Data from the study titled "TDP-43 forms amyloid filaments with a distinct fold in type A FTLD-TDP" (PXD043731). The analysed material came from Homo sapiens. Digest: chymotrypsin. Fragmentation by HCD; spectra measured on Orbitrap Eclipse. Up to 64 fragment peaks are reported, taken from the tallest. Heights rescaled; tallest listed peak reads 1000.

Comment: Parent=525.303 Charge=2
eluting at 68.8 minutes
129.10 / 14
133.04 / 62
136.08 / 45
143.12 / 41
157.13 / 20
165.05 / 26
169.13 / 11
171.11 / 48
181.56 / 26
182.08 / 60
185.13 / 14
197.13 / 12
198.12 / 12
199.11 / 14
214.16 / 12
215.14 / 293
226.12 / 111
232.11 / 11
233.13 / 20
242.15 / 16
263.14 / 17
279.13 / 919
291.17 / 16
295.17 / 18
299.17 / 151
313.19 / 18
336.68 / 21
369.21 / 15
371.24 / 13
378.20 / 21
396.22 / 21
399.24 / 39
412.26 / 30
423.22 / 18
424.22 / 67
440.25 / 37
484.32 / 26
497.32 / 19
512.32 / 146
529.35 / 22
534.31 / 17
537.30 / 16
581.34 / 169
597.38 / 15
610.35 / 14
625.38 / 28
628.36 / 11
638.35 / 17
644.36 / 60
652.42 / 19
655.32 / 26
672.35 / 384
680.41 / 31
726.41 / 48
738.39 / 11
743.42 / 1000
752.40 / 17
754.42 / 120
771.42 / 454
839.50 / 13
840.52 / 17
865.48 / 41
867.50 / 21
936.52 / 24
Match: AVQLPTPQPV
Probability correct: 0.85
Close rivals: none found
PTMs: none
Formula: C48H80N12O14
Calculated monoisotopic mass: 1048.5917 Da
Share of listed intensity explained: 13%
Bond coverage: 5 of 9
Protein match: WD repeat-containing protein 37 (WDR37, Q9Y2I8)
Residues: 229-238
Observed mass: 1048.591 Da
Peptide ends: one end was not made by the enzyme
Stretches of unproven order: A1-V2, P5-T6, P7-Q8, P9-V10
Matched peaks:
a2 143.12
b2 171.11
y2-H2O 197.13
y2 215.14
b3 299.17
b4 412.26
y4-NH3 423.22
y4 440.25
y6 638.35